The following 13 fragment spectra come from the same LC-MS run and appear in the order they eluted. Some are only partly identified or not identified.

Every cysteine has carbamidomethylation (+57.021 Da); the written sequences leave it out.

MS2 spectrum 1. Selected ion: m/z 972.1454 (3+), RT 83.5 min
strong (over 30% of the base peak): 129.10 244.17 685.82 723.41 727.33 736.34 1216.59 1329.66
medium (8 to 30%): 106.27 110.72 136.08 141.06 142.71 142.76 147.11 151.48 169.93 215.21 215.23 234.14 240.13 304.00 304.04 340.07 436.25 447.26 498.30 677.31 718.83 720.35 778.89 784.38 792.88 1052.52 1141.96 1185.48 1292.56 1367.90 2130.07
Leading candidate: KQQVGSHTTSSNDTLIGGYTDYLNVSK as its M+1 isotope
Confidence: 90%
What each peak is: 129.10 = y1-H2O, 136.08 = Imm-Y, 147.11 = y1, 234.14 = y2, 240.13 = b2-NH3, 447.26 = y4, 677.31 = b13-NH3^2+, 685.82 = b13^2+, 723.41 = y6, 727.33 = b14-H2O^2+, 736.34 = b14^2+, 784.38 = b15-NH3^2+, 792.88 = b15^2+, 1216.59 = y11, 1329.66 = y12

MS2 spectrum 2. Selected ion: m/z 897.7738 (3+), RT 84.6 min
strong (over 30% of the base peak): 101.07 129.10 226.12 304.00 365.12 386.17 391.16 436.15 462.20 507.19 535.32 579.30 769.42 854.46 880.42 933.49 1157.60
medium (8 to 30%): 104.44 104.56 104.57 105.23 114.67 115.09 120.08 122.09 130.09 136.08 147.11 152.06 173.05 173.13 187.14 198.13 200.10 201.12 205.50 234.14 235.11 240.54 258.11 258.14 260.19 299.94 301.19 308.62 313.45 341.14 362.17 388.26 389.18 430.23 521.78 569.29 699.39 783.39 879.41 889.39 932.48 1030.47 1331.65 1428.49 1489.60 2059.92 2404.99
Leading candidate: LSQNQQKECIESSPQYAYFLQK as its M+2 isotope
Confidence: 90%
What each peak is: 101.07 = Imm-Q, 120.08 = Imm-F, 129.10 = y1-H2O, 130.09 = y1-NH3, 136.08 = Imm-Y, 147.11 = y1, 173.13 = a2, 201.12 = b2, 258.14 = y2-NH3, 301.19 = a3, 388.26 = y3, 389.18 = int PQY, 535.32 = y4, 579.30 = y9^2+, 769.42 = y6, 879.41 = b15^2+, 932.48 = y7, 933.49 = y7 isotope, 1157.60 = y9, 1331.65 = y11

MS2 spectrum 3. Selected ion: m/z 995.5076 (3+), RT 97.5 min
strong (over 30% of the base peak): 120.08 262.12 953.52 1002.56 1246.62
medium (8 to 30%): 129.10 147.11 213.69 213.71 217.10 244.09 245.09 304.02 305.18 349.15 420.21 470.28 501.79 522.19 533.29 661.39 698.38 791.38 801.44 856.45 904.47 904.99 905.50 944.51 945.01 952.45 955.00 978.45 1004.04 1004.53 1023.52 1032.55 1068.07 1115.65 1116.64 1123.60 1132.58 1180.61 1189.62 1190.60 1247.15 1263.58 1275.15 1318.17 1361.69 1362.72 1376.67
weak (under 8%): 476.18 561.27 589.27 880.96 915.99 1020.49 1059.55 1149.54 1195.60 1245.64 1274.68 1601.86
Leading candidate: FNSSGINEAGTPPPRPMDIPPFKIDGTK as its M+1 isotope
Confidence: 99%
What each peak is: 120.08 = Imm-F, 129.10 = y1-H2O, 147.11 = y1, 244.09 = int NE, 245.09 = b2-NH3, 262.12 = b2, 305.18 = y3, 349.15 = b3, 420.21 = y4, 470.28 = int PPFK, 476.18 = b5-NH3, 501.79 = y9^2+, 533.29 = y5, 589.27 = b6-NH3, 661.39 = y6, 698.38 = int PPFKID, 856.45 = y15^2+, 904.99 = y16^2+, 905.50 = y8, 944.51 = y17-H2O^2+, 945.01 = y17-NH3^2+, 953.52 = y17^2+, 1002.56 = y9, 1004.04 = y18^2+, 1032.55 = y19^2+, 1059.55 = y20-NH3^2+, 1068.07 = y20^2+, 1115.65 = y10, 1123.60 = y21-H2O^2+, 1132.58 = y21^2+, 1180.61 = y22-H2O^2+, 1189.62 = y22^2+, 1274.68 = y24^2+, 1318.17 = y25^2+, 1361.69 = y12

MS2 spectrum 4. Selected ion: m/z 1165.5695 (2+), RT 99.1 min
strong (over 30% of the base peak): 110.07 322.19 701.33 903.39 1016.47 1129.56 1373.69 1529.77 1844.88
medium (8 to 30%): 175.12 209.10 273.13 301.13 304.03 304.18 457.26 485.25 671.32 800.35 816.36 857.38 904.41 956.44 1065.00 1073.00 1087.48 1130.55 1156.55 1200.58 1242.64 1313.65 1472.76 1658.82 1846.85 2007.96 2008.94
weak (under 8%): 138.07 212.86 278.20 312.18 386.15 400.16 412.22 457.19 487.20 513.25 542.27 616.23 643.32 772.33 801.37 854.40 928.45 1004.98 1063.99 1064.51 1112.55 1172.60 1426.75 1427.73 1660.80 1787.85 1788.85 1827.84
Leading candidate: LAHYGEEGVMLLLSDSTNSHR as its M+1 isotope
Confidence: 99%
What each peak is: 110.07 = Imm-H, 175.12 = y1, 209.10 = int AH, 273.13 = int HY-CO, 301.13 = int HY, 304.18 = b3-H2O, 312.18 = y2, 322.19 = b3, 457.26 = a4, 485.25 = b4, 487.20 = int HYGE, 513.25 = y4, 542.27 = b5, 643.32 = a6, 671.32 = b6, 701.33 = y6, 800.35 = b7, 816.36 = y7, 857.38 = b8, 903.39 = y8, 928.45 = a9, 956.44 = b9, 1016.47 = y9, 1063.99 = y19-H2O^2+, 1064.51 = y19-NH3^2+, 1065.00 = y19-NH3^2+ isotope, 1073.00 = y19^2+, 1087.48 = b10, 1112.55 = y10-NH3, 1129.56 = y10, 1156.55 = prec-NH3^2+, 1200.58 = b11, 1242.64 = y11, 1313.65 = b12, 1373.69 = y12, 1426.75 = b13, 1472.76 = y13, 1529.77 = y14, 1658.82 = y15, 1787.85 = y16, 1788.85 = y16 isotope, 1827.84 = y17-NH3, 1844.88 = y17, 2007.96 = y18

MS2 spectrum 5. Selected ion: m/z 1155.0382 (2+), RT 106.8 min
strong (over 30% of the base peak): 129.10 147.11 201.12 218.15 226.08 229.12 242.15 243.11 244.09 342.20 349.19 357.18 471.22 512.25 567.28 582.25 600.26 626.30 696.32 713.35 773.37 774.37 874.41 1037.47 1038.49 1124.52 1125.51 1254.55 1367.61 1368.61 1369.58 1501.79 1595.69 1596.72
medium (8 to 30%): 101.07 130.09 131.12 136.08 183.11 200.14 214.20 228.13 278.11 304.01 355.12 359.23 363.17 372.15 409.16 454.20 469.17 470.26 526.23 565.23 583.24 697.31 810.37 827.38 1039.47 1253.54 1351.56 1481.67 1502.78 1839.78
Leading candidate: IDIQNENLNESYTFNYMAK as its M+2 isotope
Confidence: 98%
What each peak is: 101.07 = Imm-Q, 129.10 = y1-H2O, 130.09 = y1-NH3, 136.08 = Imm-Y, 147.11 = y1, 200.14 = y2-H2O, 201.12 = a2, 218.15 = y2, 226.08 = int NE-H2O, 228.13 = int NL, 229.12 = b2, 242.15 = int IQ, 243.11 = int QN, 244.09 = int NE, 278.11 = int NY, 342.20 = b3, 349.19 = y3, 357.18 = int DIQ, 363.17 = int TFN, 372.15 = int QNE, 409.16 = int NYM, 470.26 = b4, 471.22 = int DIQN, 512.25 = y4, 526.23 = int YTFN, 567.28 = b5-NH3, 626.30 = y5, 696.32 = b6-NH3, 713.35 = b6, 773.37 = y6, 774.37 = y6 isotope, 810.37 = b7-NH3, 827.38 = b7, 874.41 = y7, 1037.47 = y8, 1124.52 = y9, 1125.51 = y9 isotope, 1253.54 = y10, 1367.61 = y11, 1368.61 = y11 isotope

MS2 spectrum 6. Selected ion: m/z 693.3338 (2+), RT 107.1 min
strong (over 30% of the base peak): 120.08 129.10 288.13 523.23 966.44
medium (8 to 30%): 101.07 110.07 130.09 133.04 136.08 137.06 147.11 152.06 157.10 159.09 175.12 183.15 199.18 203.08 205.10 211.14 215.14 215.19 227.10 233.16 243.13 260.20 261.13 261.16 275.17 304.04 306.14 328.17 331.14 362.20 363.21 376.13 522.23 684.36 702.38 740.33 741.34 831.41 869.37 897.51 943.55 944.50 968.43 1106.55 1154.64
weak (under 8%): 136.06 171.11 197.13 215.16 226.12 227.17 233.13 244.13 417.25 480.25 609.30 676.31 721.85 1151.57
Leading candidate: ASFIPEMEASFR as its M+1 isotope
Confidence: 99%
What each peak is: 120.08 = Imm-F, 175.12 = y1, 288.13 = b3-H2O, 306.14 = b3, 480.25 = y4, 609.30 = y5, 740.33 = y6, 869.37 = y7, 966.44 = y8

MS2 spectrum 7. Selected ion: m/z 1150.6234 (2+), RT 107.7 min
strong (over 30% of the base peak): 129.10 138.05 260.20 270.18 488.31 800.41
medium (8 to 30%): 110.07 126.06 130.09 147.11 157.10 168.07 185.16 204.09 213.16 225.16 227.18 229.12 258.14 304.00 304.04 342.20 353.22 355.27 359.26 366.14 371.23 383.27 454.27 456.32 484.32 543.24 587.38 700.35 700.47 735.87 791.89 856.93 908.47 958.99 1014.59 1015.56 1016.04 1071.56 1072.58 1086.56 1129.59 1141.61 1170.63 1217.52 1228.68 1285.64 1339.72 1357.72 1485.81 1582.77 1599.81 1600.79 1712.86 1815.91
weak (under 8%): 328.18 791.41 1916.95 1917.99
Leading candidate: GVLLTTDNKEVDNAEIVEVLK as its M+1 isotope
Confidence: 99%
What each peak is: 129.10 = a2, 130.09 = y1-NH3, 147.11 = y1, 157.10 = b2, 185.16 = int VL-CO, 213.16 = int VL, 227.18 = int LL, 229.12 = int EV, 258.14 = int KE, 260.20 = y2, 270.18 = b3, 328.18 = int VEV, 342.20 = int EIV, 355.27 = a4, 359.26 = y3, 383.27 = b4, 456.32 = a5, 484.32 = b5, 488.31 = y4, 587.38 = y5, 700.35 = b13^2+, 700.47 = y6, 735.87 = b14^2+, 791.89 = b15-NH3^2+, 800.41 = b15^2+, 856.93 = b16^2+, 908.47 = y16^2+, 958.99 = y17^2+, 1014.59 = y9, 1071.56 = b10, 1129.59 = y10, 1141.61 = prec-NH3^2+, 1170.63 = b11, 1228.68 = y11, 1285.64 = b12, 1339.72 = y12-H2O, 1357.72 = y12, 1485.81 = y13, 1582.77 = b15-NH3, 1599.81 = b15, 1712.86 = b16, 1815.91 = y16, 1916.95 = y17

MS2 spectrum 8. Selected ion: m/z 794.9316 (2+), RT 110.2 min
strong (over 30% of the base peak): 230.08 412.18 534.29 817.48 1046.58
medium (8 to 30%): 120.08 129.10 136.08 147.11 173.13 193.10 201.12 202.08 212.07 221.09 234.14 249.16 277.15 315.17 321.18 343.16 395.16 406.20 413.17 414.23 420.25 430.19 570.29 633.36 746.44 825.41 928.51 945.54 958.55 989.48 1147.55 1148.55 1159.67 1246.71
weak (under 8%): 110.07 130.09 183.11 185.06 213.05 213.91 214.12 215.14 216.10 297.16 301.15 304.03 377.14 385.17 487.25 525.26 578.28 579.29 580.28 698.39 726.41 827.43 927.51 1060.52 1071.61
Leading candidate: N[Deamidated]NLSITQALVNVSSK
Confidence: 60%
Not ruled out: NN[Deamidated]LSITQALVNVSSK - 40%
The site of the modification is ambiguous.
What each peak is (best match): 129.10 = y1-H2O, 130.09 = y1-NH3, 147.11 = y1, 173.13 = int LS-CO, 183.11 = int LS-H2O, 201.12 = int LS, 202.08 = a2, 212.07 = b2-H2O, 213.05 = b2-NH3, 214.12 = int VN, 215.14 = int IT, 230.08 = b2, 234.14 = y2, 301.15 = int TQA, 315.17 = a3, 321.18 = y3, 343.16 = b3, 412.18 = b4-H2O, 413.17 = b4-NH3, 414.23 = int ITQA, 420.25 = y4, 430.19 = b4, 525.26 = b5-H2O, 534.29 = y5, 633.36 = y6, 746.44 = y7, 817.48 = y8, 825.41 = b8-H2O, 928.51 = y9-NH3, 945.54 = y9, 1046.58 = y10, 1159.67 = y11, 1246.71 = y12

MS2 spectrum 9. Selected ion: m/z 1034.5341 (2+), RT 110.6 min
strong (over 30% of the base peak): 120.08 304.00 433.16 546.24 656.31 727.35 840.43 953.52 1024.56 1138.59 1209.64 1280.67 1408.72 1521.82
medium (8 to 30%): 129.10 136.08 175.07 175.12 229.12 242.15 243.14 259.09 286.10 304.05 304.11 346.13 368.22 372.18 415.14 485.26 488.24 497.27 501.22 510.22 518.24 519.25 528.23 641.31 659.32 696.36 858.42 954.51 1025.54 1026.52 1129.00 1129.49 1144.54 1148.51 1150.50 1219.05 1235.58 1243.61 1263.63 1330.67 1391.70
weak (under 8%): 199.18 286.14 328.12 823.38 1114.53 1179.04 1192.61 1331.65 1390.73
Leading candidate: SSEEILQAANALIAHNTER as its M+1 isotope
Confidence: 99%
What each peak is: 175.07 = b2, 175.12 = y1, 242.15 = int LQ, 243.14 = int EI, 259.09 = int EE, 286.10 = b3-H2O, 304.11 = b3, 328.12 = int SEE-H2O, 346.13 = int SEE, 372.18 = int EEI, 415.14 = b4-H2O, 433.16 = b4, 518.24 = a5, 519.25 = y4, 528.23 = b5-H2O, 546.24 = b5, 641.31 = b6-H2O, 656.31 = y5, 659.32 = b6, 696.36 = y13-NH3^2+, 727.35 = y6, 840.43 = y7, 858.42 = b8, 953.52 = y8, 1024.56 = y9, 1114.53 = b11, 1138.59 = y10, 1192.61 = y11-NH3, 1209.64 = y11, 1263.63 = y12-NH3, 1280.67 = y12, 1390.73 = y13-H2O, 1391.70 = y13-NH3, 1408.72 = y13, 1521.82 = y14

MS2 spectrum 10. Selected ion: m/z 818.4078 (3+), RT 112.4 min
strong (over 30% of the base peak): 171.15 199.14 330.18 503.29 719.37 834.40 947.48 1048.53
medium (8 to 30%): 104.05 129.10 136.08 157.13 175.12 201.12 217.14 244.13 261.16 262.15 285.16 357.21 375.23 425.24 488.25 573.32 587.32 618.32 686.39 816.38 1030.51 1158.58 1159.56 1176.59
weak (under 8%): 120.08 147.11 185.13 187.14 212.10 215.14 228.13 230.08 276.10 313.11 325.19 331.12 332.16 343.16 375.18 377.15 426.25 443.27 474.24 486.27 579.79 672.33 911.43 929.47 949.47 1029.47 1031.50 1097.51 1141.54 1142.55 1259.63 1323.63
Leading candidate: VVMISGVINDTM[Oxidation]QTIDTDQLSR as its M+1 isotope
Confidence: 98%
What each peak is: 104.05 = Imm-M, 171.15 = a2, 175.12 = y1, 187.14 = int TI-CO, 199.14 = b2, 201.12 = int IS, 215.14 = int TI, 228.13 = int IN, 230.08 = int ND, 244.13 = int SGV, 262.15 = y2, 276.10 = int M[Oxidation]Q, 313.11 = int NDT-H2O, 330.18 = b3, 331.12 = int NDT, 357.21 = int ISGV, 375.23 = y3, 377.15 = int TM[Oxidation]Q, 443.27 = b4, 474.24 = y8^2+, 486.27 = y4-NH3, 503.29 = y4, 579.79 = y10-H2O^2+, 587.32 = b6, 618.32 = y5, 686.39 = b7, 719.37 = y6, 816.38 = y7-H2O, 834.40 = y7, 929.47 = y8-H2O, 947.48 = y8, 1031.50 = y9-NH3, 1048.53 = y9, 1158.58 = y10-H2O, 1159.56 = y10-NH3, 1176.59 = y10, 1259.63 = y11-CH4SO, 1323.63 = y11

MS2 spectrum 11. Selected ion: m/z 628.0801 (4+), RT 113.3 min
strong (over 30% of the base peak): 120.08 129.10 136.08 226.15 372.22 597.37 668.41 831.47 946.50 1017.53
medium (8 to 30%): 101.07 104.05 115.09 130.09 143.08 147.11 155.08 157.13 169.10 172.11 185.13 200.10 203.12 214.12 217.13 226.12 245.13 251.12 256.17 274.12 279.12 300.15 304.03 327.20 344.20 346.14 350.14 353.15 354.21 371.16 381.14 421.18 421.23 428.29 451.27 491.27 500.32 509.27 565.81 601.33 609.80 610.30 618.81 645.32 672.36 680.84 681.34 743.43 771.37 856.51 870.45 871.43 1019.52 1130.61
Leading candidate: QAESKPFVFMAAALADYAPKPQK as its M+1 isotope
Confidence: 99%
What each peak is: 101.07 = a1, 104.05 = Imm-M, 115.09 = int AA-CO, 120.08 = Imm-F, 129.10 = y1-H2O, 130.09 = y1-NH3, 136.08 = Imm-Y, 143.08 = int AA, 147.11 = y1, 157.13 = int AL-CO, 169.10 = int AP, 172.11 = a2, 185.13 = int AL, 200.10 = b2, 214.12 = int AAA, 217.13 = int PF-CO, 226.12 = int PQ, 226.15 = int KP, 245.13 = int PF, 251.12 = int FM-CO, 256.17 = int AAL, 274.12 = int MAA, 279.12 = int FM, 300.15 = int LAD, 327.20 = int AAAL, 344.20 = int PFV, 354.21 = y3-H2O, 372.22 = y3, 451.27 = int PKPQ, 491.27 = int PFVF, 500.32 = y4, 509.27 = y9^2+, 565.81 = y10^2+, 597.37 = y5, 601.33 = y11^2+, 609.80 = b11-H2O^2+, 610.30 = b11-NH3^2+, 618.81 = b11^2+, 645.32 = b12-H2O^2+, 668.41 = y6, 672.36 = y13^2+, 680.84 = b13-H2O^2+, 681.34 = b13-NH3^2+, 771.37 = b7-NH3, 831.47 = y7, 870.45 = b8-NH3, 946.50 = y8, 1017.53 = y9, 1130.61 = y10

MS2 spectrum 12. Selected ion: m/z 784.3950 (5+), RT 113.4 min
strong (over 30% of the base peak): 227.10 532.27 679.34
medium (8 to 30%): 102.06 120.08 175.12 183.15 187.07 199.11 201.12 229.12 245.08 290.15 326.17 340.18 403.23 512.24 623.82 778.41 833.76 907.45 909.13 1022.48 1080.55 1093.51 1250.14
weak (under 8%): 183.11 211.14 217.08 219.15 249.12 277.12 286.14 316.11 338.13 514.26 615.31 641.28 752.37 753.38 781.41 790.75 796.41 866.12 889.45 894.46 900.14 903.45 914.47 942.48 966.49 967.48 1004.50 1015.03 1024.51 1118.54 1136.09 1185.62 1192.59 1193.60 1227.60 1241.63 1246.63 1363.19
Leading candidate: VESWIHTQHKPDISKLEMPIEPEVADEVFELDR as its M+1 isotope
Confidence: 99%
What each peak is: 102.06 = Imm-E, 120.08 = Imm-F, 175.12 = y1, 183.15 = int PI-CO, 187.07 = int AD, 199.11 = int EP-CO, 201.12 = a2, 211.14 = int PI, 217.08 = int ES, 227.10 = int EP, 229.12 = b2, 245.08 = int DE, 249.12 = int FE-CO, 277.12 = int FE, 286.14 = int VAD, 290.15 = y2, 316.11 = int ADE, 326.17 = int PDI, 403.23 = y3, 512.24 = int PEVAD, 514.26 = y4-H2O, 532.27 = y4, 615.31 = b5, 623.82 = b10^2+, 641.28 = int PEVADE, 679.34 = y5, 752.37 = b6, 753.38 = b6 isotope, 778.41 = y6, 790.75 = b20^3+, 833.76 = b21^3+, 866.12 = b22^3+, 889.45 = y7-H2O, 907.45 = y7, 909.13 = b23^3+, 1015.03 = b17^2+, 1022.48 = y8, 1080.55 = b18^2+, 1093.51 = y9, 1118.54 = b9, 1185.62 = b20^2+, 1192.59 = y10, 1193.60 = y10 isotope, 1241.63 = b21-NH3^2+, 1246.63 = b10, 1250.14 = b21^2+, 1363.19 = b23^2+

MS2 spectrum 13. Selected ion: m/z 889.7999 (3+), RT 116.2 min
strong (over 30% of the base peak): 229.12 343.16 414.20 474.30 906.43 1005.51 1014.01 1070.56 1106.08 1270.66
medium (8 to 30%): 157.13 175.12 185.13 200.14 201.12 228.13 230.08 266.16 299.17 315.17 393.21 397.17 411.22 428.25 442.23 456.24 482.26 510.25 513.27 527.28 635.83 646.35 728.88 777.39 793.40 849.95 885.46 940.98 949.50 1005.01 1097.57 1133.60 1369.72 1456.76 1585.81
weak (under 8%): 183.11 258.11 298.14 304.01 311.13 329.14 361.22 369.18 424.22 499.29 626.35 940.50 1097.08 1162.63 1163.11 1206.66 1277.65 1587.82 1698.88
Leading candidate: IDNIAIEQAIESVHKVEMGDLSVR as its M+1 isotope
Confidence: 99%
What each peak is: 157.13 = int IA-CO, 175.12 = y1, 185.13 = int IA, 200.14 = int NI-CO, 201.12 = a2, 228.13 = int NI, 229.12 = b2, 230.08 = int DN, 258.11 = int EQ, 266.16 = int HK, 299.17 = int NIA, 311.13 = int EQA-H2O, 315.17 = a3, 329.14 = int EQA, 343.16 = b3, 361.22 = y3, 414.20 = int DNIA, 428.25 = a4, 442.23 = int AIEQ, 456.24 = b4, 474.30 = y4, 499.29 = a5, 510.25 = b5-NH3, 527.28 = b5, 635.83 = y11^2+, 646.35 = y6, 728.88 = y13^2+, 777.39 = y7, 793.40 = y14^2+, 849.95 = y15^2+, 885.46 = y16^2+, 906.43 = y8, 940.98 = y17-NH3^2+, 949.50 = y17^2+, 1005.01 = y18-H2O^2+, 1005.51 = y9, 1014.01 = y18^2+, 1070.56 = y19^2+, 1097.57 = y20-NH3^2+, 1106.08 = y20^2+, 1133.60 = y10, 1270.66 = y11, 1369.72 = y12, 1456.76 = y13, 1585.81 = y14, 1698.88 = y15

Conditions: organism=Helicobacter cinaedi CCUG 18818 = ATCC BAA-847. Experimental condition: strain: ATCC BAA-847. The protein sample was treated with trypsin for digestion. The instrument was Q Exactive HF.